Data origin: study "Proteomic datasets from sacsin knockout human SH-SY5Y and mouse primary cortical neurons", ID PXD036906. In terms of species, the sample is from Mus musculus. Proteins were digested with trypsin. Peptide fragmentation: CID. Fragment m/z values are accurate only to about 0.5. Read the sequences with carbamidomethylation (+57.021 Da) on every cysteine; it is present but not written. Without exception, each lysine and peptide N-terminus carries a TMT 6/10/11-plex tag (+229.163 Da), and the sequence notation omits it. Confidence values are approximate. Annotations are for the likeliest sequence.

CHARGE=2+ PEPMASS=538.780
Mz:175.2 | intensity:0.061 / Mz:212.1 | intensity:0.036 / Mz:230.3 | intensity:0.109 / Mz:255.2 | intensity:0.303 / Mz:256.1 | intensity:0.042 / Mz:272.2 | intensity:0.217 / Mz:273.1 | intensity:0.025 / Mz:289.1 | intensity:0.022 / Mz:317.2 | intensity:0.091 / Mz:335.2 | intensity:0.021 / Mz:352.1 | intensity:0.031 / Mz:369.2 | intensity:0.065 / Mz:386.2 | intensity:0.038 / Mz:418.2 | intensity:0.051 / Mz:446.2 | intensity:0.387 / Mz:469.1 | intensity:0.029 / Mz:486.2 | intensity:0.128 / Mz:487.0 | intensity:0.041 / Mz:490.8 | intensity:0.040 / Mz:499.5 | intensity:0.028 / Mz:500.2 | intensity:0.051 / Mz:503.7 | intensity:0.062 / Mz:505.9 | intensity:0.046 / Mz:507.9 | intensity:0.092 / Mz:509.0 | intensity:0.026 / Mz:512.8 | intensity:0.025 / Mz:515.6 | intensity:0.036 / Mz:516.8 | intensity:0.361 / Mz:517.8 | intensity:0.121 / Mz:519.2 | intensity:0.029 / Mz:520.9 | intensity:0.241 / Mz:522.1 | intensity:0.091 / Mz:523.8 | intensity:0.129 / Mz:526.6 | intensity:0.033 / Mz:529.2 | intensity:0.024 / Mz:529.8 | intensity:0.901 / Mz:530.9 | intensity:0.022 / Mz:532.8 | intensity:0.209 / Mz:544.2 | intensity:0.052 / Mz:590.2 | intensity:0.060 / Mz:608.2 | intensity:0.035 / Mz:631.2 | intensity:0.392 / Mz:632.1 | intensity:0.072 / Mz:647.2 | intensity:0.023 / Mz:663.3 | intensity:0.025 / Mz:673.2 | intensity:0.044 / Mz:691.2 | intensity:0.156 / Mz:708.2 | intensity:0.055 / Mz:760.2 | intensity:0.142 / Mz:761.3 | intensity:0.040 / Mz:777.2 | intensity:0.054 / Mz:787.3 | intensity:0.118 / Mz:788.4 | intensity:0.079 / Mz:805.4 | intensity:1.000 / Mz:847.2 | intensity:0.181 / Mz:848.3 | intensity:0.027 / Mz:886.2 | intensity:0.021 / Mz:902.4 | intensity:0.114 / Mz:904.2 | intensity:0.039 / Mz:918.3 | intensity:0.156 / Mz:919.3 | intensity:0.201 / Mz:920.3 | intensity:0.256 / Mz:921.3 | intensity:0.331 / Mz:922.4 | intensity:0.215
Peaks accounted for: 175.2: y1+ +R | 272.2: y2+ +P | 386.2: y3+ +N | 544.2: y5+ +GT | 631.2: y6+ +S | 760.2: y7+ +E | 317.2: b1+ +S | 446.2: b2+ +E | 590.2: b4+ +SG | 691.2: b5+ +T | 805.4: b6+ +N | 902.4: b7+ +P | 369.2: y3-NH3+ | 469.1: y4-H2O+ | 673.2: b5-H2O+ | 787.3: b6-H2O+ | 289.1: a1+ | 418.2: a2+ | 529.8: prec-H2O++ | 632.1: y6+ M+1 | 761.3: y7+ M+1
Putative IDs:
#1 SESGTNPR - 99%
Modifications: only the fixed ones
Chemical formula: C40[13C]4H74N13[15N]O17
Monoisotopic mass: 1075.5461 Da
Backbone bonds with an ion: 7 of 7
From protein: Transcriptional repressor NF-X1 (Nfx1, B1AY10)
Residues: 137-144
Organism: Mus musculus
Residues whose order the peaks leave open: none